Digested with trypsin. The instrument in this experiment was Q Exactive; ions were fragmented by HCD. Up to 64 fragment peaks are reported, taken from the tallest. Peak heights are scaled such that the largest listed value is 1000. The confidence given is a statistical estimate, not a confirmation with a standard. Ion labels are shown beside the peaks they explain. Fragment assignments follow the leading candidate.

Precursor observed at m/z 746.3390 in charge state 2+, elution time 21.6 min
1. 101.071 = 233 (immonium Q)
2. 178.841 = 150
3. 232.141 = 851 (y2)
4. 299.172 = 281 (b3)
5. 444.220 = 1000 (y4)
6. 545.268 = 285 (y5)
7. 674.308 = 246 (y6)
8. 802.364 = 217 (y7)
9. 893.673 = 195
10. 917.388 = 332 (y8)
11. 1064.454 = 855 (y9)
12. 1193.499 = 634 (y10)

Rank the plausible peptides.
LGQEFDQETPDGR (0.99)

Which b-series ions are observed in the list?
b3.